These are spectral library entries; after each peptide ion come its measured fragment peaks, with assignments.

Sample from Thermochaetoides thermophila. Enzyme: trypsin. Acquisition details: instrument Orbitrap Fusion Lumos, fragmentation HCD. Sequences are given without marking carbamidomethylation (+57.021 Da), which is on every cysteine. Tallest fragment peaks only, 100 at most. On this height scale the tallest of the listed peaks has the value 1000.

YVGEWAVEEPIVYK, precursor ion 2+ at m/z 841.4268
183.1492;64 (internal PI-CO)
187.0714;64 (internal GE)
187.0866;25
190.1227;19
211.1442;99 (internal PI)
229.1184;25 (internal VE)
230.1288;29 (internal WA-CO)
235.1442;1000 (a2)
258.1239;90 (internal WA)
259.0926;38 (internal EE)
263.1392;399 (b2)
286.1400;86 (internal VGE)
292.1659;31 (a3)
293.1136;16
294.1815;17
298.1191;24 (internal EW-H2O)
300.1558;18 (internal AVE)
310.1766;259 (y2)
310.2126;139 (internal PIV)
316.1296;44 (internal EW)
320.1608;224 (b3)
322.1557;17
340.1869;17 (internal EPI)
350.1347;27
355.1405;26 (internal GEW-H2O)
356.1455;40 (internal EEP)
357.1927;28 (internal WAV)
358.1614;32 (internal VEE)
369.1562;25 (internal EWA-H2O)
373.1512;188 (internal GEW)
376.2025;25
386.1715;20
387.1674;25 (internal EWA)
393.2502;24
404.1978;16
409.2449;183 (y3)
416.1934;20
421.2087;96 (a4)
421.2447;28
429.1984;39 (internal AVEE)
431.1927;19 (b4-H2O)
439.2555;27 (internal EPIV)
444.1881;151 (internal GEWA)
444.2234;22
445.2815;24
449.2035;134 (b4)
451.2190;33
455.2139;17 (internal VEEP)
469.2295;38 (internal EEPI)
472.2193;40 (internal VGEW)
473.2763;45 (internal PIVY)
486.2343;21 (internal EWAV)
498.2352;37
515.2619;32
520.2449;22
522.3298;18 (y4)
525.2460;16
526.2517;19
536.2150;20
540.3035;24
543.2568;101
550.2878;26
568.2983;91
590.2620;36
607.2480;16
607.2890;50 (a5)
615.2768;33
619.3820;594 (y5)
635.2828;66 (b5)
639.3354;46
642.3246;19
661.2992;35
667.3666;48
672.2990;31
678.3254;27 (a6)
688.3093;20 (b6-H2O)
706.3200;94 (b6)
730.4133;81 (y6-H2O)
731.3604;27
738.4036;53
748.4244;156 (y6)
801.3416;42
805.3878;31 (b7)
825.4147;29
830.4307;20
859.4557;58 (y7-H2O)
877.4669;391 (y7)
901.4658;22
924.4825;31
934.4313;16 (b8)
976.5354;468 (y8)
1011.4781;23
1047.5720;526 (y9)
1063.4731;23 (b9)
1110.5458;24
1233.6511;337 (y10)
1273.6104;19 (b11)
1362.6937;37 (y11)
1419.7150;313 (y12)
1420.7177;315 (y12 M+1)
Match confidence: almost certain

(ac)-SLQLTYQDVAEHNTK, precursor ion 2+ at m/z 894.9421
190.3878;55
215.1383;80 (a2)
225.1230;1000 (b2-H2O)
237.1236;76
242.1368;71
242.1495;912 (internal LQ)
243.1336;432 (b2)
246.0910;85
248.1600;139 (y2)
252.1084;139 (internal HN)
256.4266;67
260.1602;331
266.8176;61
267.7932;65
279.3380;61
325.1867;125
343.1968;88 (a3)
353.1810;229 (b3-H2O)
362.2027;236 (y3)
371.1924;867 (b3)
385.1812;67
422.6220;67
422.6548;71
481.2515;105 (y4-H2O)
484.2766;351 (b4)
499.2614;626 (y4)
518.4259;68
567.3133;377 (b5-H2O)
585.3248;135 (b5)
610.2958;109 (y5-H2O)
628.3054;132 (y5)
653.3080;134 (y11 2+)
677.1240;77
699.3415;433 (y6)
730.3722;103 (b6-H2O)
798.4111;232 (y7)
913.4374;347 (y8)
1011.2913;99
1024.4719;239 (y9-NH3)
1041.4943;306 (y9)
1058.4572;99
1170.5153;85
1187.5359;102 (y10-NH3)
1204.5570;484 (y10)
1205.5598;513 (y10 M+1)
1260.0410;76
1288.5890;177 (y11-NH3)
1305.6046;770 (y11)
1306.6084;779 (y11 M+1)
1310.8118;91
1418.6869;347 (y12)
1419.6915;383 (y12 M+1)
Match confidence: almost certain